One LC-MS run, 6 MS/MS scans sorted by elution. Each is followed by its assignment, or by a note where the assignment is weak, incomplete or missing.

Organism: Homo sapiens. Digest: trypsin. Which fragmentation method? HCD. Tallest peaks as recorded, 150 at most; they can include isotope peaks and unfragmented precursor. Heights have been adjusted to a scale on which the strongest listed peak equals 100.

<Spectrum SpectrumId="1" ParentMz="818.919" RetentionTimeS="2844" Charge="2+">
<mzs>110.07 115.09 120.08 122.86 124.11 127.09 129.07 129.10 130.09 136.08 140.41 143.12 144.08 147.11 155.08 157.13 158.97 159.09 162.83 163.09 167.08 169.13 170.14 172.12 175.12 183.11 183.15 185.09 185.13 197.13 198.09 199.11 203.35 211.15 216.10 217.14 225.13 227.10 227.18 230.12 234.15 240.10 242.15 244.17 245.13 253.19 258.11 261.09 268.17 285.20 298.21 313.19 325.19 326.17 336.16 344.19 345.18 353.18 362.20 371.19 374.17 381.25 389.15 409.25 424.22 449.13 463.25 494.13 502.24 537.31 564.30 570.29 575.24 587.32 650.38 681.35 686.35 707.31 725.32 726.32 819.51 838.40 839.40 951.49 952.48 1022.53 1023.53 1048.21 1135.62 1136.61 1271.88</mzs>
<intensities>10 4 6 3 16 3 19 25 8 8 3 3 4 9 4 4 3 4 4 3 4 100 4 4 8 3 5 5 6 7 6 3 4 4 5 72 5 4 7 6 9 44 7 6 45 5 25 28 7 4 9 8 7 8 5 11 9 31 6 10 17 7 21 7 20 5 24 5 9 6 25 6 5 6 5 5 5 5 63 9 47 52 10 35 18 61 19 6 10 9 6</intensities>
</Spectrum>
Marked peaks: 147.11 [y1 +K]; 234.15 [y2 +S]; 725.32 [y6]; 838.40 [y7 +L]; 951.49 [y8 +L]; 1022.53 [y9 +A]; 1135.62 [y10 +L]; 245.13 [b2 +LM]; 374.17 [b3 +E]; 502.24 [b4 +Q]; 686.35 [b6 +LA]; 129.10 [y1-H2O]; 130.09 [y1-NH3]; 345.18 [y3-H2O]; 707.31 [y6-H2O]; 217.14 [a2]; 298.21 [internal LAL]; 313.19 [internal QLA]; 353.18 [internal EQL-H2O]; 371.19 [internal EQL]; 389.15 [internal MEQ]; 726.32 [y6 iso1]; 839.40 [y7 iso1]; 952.48 [y8 iso1]; 1023.53 [y9 iso1]; 1136.61 [y10 iso1]
Peptide: LMEQLALLC[+57.0215]TTQ[+0.9840]SK
P(correct): 0.99
Bonds covered: 9 of 13

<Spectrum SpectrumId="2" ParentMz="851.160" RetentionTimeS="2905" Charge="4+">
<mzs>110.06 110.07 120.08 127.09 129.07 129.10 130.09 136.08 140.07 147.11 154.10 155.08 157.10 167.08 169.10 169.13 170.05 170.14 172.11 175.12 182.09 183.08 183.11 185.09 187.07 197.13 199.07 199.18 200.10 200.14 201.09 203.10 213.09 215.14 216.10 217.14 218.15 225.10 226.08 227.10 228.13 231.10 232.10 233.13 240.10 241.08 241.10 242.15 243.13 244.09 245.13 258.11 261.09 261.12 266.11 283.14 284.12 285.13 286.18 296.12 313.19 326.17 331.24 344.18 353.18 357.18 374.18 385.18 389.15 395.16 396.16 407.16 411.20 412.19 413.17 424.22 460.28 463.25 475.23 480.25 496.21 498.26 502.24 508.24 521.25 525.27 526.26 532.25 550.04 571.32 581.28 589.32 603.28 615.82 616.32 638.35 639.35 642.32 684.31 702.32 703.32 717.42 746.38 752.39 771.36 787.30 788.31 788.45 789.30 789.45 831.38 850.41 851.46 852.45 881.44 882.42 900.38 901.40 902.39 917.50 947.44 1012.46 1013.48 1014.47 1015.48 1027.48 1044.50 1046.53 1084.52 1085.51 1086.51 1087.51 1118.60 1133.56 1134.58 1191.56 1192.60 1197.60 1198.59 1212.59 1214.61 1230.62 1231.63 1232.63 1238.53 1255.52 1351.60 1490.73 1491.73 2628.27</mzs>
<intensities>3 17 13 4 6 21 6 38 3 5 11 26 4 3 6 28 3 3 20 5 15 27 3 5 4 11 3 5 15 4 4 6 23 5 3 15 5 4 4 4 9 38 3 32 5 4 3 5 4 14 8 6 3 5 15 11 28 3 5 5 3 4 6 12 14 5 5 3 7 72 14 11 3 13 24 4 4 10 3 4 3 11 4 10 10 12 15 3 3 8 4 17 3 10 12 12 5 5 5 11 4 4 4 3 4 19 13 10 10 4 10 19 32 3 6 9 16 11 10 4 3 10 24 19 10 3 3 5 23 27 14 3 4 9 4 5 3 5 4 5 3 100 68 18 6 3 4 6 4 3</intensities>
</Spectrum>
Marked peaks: 147.11 [y1 +K]; 218.15 [y2 +A]; 331.24 [y3 +L]; 460.28 [y4 +E]; 589.32 [y5 +E]; 717.42 [y6 +K]; 788.45 [y7 +A]; 917.50 [y8 +E]; 1046.53 [y9 +E]; 1230.62 [y11 +PS]; 615.82 [y11++]; 200.10 [b2 +QA]; 129.10 [y1-H2O]; 130.09 [y1-NH3]; 200.14 [y2-H2O]; 571.32 [y5-H2O]; 182.09 [b2-H2O]; 183.08 [b2-NH3]; 283.14 [b3-H2O]; 284.12 [b3-NH3]; 412.19 [b4-H2O]; 413.17 [b4-NH3]; 525.27 [b5-H2O]; 526.26 [b5-NH3]; 638.35 [b6-H2O]; 752.39 [b7-H2O]; 881.44 [b8-H2O]; 882.42 [b8-NH3]; 1044.50 [b9-H2O]; 1191.56 [b10-H2O]; 947.44 [b16-H2O++]; 172.11 [a2]; 326.17 [internal TEI-H2O]; 344.18 [internal TEI]; 357.18 [internal LNE]; 389.15 [internal NEY-H2O]; 407.16 [internal NEY]; 110.07 [imm H]; 120.08 [imm F]; 136.08 [imm Y]; 285.13 [b3-NH3 iso1]; 616.32 [y11++ iso1]; 1231.63 [y11 iso1]; 1232.63 [y11 iso2]
Peptide: QATEILNEYFYSHLSN[+0.9840]PYPSEEAKEELAK
P(correct): 0.75
Lower-ranked matches: QATEILNEYFYSHLSNPYPSEEAKEELAK as its M+1 isotope 0.10; something unlisted 0.15

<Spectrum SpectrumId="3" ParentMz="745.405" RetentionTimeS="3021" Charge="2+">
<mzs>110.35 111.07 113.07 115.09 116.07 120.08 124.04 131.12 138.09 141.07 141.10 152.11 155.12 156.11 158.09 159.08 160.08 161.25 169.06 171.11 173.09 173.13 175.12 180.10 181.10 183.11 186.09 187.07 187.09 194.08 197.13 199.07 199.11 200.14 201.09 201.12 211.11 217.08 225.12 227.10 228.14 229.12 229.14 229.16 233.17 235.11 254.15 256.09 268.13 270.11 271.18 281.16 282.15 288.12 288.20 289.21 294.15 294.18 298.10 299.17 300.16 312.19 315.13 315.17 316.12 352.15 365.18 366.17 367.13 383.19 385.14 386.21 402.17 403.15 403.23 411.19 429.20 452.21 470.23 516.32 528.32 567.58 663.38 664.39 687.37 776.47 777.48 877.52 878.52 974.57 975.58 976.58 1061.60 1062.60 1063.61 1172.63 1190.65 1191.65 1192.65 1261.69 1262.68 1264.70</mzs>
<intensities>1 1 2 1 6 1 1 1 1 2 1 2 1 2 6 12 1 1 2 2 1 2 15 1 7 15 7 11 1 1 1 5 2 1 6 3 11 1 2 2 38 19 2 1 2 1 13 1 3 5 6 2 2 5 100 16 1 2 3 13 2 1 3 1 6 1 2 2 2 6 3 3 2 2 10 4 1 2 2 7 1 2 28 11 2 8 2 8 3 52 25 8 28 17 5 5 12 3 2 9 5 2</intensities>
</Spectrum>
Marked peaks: 175.12 [y1 +R]; 288.20 [y2 +L]; 403.23 [y3 +D]; 516.32 [y4 +I]; 663.38 [y5 +F]; 776.47 [y6 +I]; 877.52 [y7 +T]; 974.57 [y8 +P]; 1061.60 [y9 +S]; 1190.65 [y10 +E]; 1261.69 [y11 +A]; 228.14 [b2 +LN]; 299.17 [b3 +A]; 158.09 [y1-NH3]; 386.21 [y3-NH3]; 1172.63 [y10-H2O]; 211.11 [b2-NH3]; 281.16 [b3-H2O]; 282.15 [b3-NH3]; 411.19 [b4-NH3]; 200.14 [a2]; 271.18 [a3]; 171.11 [internal PT-CO]; 173.09 [internal AE-CO]; 181.10 [internal PT-H2O]; 186.09 [internal NA]; 199.07 [internal ES-H2O]; 199.11 [internal PT]; 201.09 [internal AE]; 201.12 [internal ID-CO]; 217.08 [internal ES]; 229.12 [internal ID]; 270.11 [internal AES-H2O]; 288.12 [internal AES]; 294.18 [internal PTI-H2O]; 312.19 [internal PTI]; 315.13 [internal NAE]; 402.17 [internal NAES]; 687.37 [internal PTIFID]; 120.08 [imm F]; 229.14 [b2 iso1]; 289.21 [y2 iso1]; 664.39 [y5 iso1]; 777.48 [y6 iso1]; 878.52 [y7 iso1]; 975.58 [y8 iso1]; 976.58 [y8 iso2]; 1062.60 [y9 iso1]; 1063.61 [y9 iso2]; 1191.65 [y10 iso1]; 1192.65 [y10 iso2]
Peptide: LNAESPTIFIDLR as its M+1 isotope
P(correct): 0.75
Lower-ranked matches: LN[+0.9840]AESPTIFIDLR 0.15
The extra dalton could be deamidation or an isotope peak.

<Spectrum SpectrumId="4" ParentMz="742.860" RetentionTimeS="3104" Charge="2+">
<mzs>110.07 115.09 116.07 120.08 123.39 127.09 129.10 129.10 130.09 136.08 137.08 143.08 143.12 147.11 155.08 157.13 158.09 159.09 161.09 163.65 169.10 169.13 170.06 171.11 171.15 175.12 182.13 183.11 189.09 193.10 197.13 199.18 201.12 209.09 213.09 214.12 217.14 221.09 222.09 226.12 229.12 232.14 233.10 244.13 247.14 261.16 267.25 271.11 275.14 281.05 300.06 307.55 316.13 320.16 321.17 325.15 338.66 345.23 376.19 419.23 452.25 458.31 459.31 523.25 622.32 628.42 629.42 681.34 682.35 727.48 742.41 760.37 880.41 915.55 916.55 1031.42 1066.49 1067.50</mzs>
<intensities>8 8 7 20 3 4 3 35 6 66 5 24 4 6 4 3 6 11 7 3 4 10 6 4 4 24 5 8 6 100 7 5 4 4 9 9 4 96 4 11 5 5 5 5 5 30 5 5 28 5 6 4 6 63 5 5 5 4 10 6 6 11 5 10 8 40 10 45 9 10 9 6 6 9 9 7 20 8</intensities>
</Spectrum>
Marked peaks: 147.11 [y1 +K]; 261.16 [y2 +N]; 376.19 [y3 +D]; 523.25 [y4 +F]; 622.32 [y5 +V]; 880.41 [y7 +Q[+0.9840]E]; 1066.49 [y8 +W]; 221.09 [b2 +GY]; 320.16 [b3 +V]; 419.23 [b4 +V]; 129.10 [y1-H2O]; 130.09 [y1-NH3]; 244.13 [y2-NH3]; 193.10 [a2]; 201.12 [internal EV-CO]; 229.12 [internal EV]; 247.14 [internal VF]; 316.13 [internal WQ[+0.9840]]; 120.08 [imm F]; 136.08 [imm Y]; 159.09 [imm W]; 137.08 [imm Y iso1]; 222.09 [b2 iso1]; 321.17 [b3 iso1]; 1067.50 [y8 iso1]
Peptide: GYVVWQ[+0.9840]EVFDNK
P(correct): 0.99
Bonds covered: 9 of 11

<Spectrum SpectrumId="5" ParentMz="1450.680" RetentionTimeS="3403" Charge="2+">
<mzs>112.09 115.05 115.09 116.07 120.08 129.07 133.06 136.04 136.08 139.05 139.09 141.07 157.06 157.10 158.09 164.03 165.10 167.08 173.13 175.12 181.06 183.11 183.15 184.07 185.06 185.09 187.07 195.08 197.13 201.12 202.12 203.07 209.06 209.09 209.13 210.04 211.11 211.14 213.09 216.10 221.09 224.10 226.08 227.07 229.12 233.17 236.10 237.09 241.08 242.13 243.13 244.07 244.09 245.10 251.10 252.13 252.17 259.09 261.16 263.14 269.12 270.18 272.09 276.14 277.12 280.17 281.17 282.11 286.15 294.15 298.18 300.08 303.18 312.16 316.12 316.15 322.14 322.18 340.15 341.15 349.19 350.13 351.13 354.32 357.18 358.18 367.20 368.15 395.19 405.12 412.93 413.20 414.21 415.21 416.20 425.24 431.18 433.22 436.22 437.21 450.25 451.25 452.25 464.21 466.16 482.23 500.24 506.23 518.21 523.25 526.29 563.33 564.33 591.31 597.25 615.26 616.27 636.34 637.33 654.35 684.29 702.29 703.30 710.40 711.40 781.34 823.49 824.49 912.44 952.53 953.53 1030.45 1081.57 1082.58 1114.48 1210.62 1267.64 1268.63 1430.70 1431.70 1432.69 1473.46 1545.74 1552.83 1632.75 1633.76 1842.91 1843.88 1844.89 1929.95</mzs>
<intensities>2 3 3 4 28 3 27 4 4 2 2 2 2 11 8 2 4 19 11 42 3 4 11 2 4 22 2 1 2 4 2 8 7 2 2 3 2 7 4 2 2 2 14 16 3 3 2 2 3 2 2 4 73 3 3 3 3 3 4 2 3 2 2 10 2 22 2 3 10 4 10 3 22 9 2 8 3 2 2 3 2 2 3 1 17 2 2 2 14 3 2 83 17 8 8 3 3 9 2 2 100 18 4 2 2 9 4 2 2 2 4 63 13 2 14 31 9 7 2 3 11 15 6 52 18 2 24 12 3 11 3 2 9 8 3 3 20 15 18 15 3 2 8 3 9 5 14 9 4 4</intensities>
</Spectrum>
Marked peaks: 175.12 [y1 +R]; 303.18 [y2 +Q]; 450.25 [y3 +F]; 563.33 [y4 +I]; 710.40 [y5 +F]; 823.49 [y6 +L]; 952.53 [y7 +E]; 1081.57 [y8 +E]; 1210.62 [y9 +E]; 1267.64 [y10 +G]; 1430.70 [y11 +Y]; 1545.74 [y12 +D]; 1632.75 [y13 +S]; 1842.91 [y15 +PL]; 244.09 [b2 +DQ]; 357.18 [b3 +L]; 654.35 [b6 +PSL]; 158.09 [y1-NH3]; 286.15 [y2-NH3]; 433.22 [y3-NH3]; 226.08 [b2-H2O]; 227.07 [b2-NH3]; 340.15 [b3-NH3]; 436.22 [b4-H2O]; 437.21 [b4-NH3]; 523.25 [b5-H2O]; 636.34 [b6-H2O]; 216.10 [a2]; 157.10 [internal PS-CO]; 167.08 [internal PS-H2O]; 173.13 [internal SL-CO]; 183.11 [internal SL-H2O]; 183.15 [internal LP-CO]; 185.06 [internal DS-H2O]; 185.09 [internal PS]; 187.07 [internal GE]; 201.12 [internal SL]; 203.07 [internal DS]; 211.14 [internal LP]; 221.09 [internal YG]; 229.12 [internal LD]; 233.17 [internal LF-CO]; 243.13 [internal EL]; 261.16 [internal LF]; 276.14 [internal FQ]; 280.17 [internal LPS-H2O]; 298.18 [internal LPS]; 316.12 [internal GEE]; 316.15 [internal SLD]; 350.13 [internal YGE]; 405.12 [internal DSDS]; 413.20 [internal PSLD]; 431.18 [internal LDSD]; 500.24 [internal PSLDS]; 615.26 [internal PSLDSD]; 112.09 [imm R-NH3]; 120.08 [imm F]; 136.08 [imm Y]; 245.10 [b2 iso1]; 281.17 [internal LPS-H2O iso1]; 358.18 [b3 iso1]; 414.21 [internal PSLD iso1]; 415.21 [internal PSLD iso2]; 451.25 [y3 iso1]; 452.25 [y3 iso2]; 564.33 [y4 iso1]; 616.27 [internal PSLDSD iso1]; 711.40 [y5 iso1]; 824.49 [y6 iso1]; 953.53 [y7 iso1]; 1082.58 [y8 iso1]; 1431.70 [y11 iso1]
Peptide: DQLPSLDSDSPLSDYGEEELFIFQR
P(correct): 0.99
Bonds covered: 17 of 24

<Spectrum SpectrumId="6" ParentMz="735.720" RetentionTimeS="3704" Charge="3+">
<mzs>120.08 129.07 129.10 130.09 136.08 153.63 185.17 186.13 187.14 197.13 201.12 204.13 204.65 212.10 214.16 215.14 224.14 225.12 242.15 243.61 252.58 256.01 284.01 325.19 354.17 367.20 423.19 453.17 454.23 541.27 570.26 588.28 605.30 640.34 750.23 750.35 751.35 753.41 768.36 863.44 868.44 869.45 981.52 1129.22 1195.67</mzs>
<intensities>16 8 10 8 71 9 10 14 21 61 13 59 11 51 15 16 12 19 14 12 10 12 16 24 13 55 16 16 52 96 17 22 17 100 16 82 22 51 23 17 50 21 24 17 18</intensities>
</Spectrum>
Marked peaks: 204.13 [y2 +GK]; 367.20 [y3 +Y]; 454.23 [y4 +S]; 541.27 [y5 +S]; 640.34 [y6 +V]; 753.41 [y7 +I]; 868.44 [y8 +D]; 981.52 [y9 +L]; 1195.67 [y11 +TL]; 242.15 [b2 +QL]; 605.30 [b5 +ESF]; 768.36 [b6 +Y]; 129.10 [y1-H2O]; 130.09 [y1-NH3]; 186.13 [y2-H2O]; 224.14 [b2-H2O]; 225.12 [b2-NH3]; 354.17 [b3-NH3]; 750.35 [b6-H2O]; 863.44 [b7-H2O]; 214.16 [a2]; 187.14 [internal TL-CO]; 197.13 [internal TL-H2O]; 215.14 [internal TL]; 120.08 [imm F]; 136.08 [imm Y]; 751.35 [b6-H2O iso1]; 869.45 [y8 iso1]
Peptide: QLESFYIQTLLDIVSSYGK as its M+1 isotope
P(correct): 0.60
Lower-ranked matches: QLESFYIQ[+0.9840]TLLDIVSSYGK 0.30
The extra dalton could be deamidation or an isotope peak.